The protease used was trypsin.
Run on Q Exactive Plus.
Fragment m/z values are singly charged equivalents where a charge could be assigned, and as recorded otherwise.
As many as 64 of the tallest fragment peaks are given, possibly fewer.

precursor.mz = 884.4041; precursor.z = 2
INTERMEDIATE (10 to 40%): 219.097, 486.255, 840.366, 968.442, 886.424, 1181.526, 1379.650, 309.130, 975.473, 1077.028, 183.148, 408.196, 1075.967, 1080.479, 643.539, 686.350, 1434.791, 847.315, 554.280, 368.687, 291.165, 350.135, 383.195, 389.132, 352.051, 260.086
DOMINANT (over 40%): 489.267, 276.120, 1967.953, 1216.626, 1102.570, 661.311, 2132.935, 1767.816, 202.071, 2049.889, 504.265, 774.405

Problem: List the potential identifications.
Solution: DGSEYNGGTILD[+57.0215]PTSGK
Confidence in the match: 0.90

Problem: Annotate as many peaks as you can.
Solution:
| m/z | ion |
|---|---|
| 260.086 | b3 |
| 291.165 | y3 |
| 383.195 | int. LD[+57.0215]P |
| 389.132 | b4 |
| 486.255 | y9-NH3 2+ |
| 489.267 | y5 |
| 661.311 | y6 |
| 774.405 | y7 |
| 1102.570 | y11 |
| 1216.626 | y12 |

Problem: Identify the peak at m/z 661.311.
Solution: m/z 661.311 is due to y6, that is, the last 6 residues (DPTSGK), charge 1+.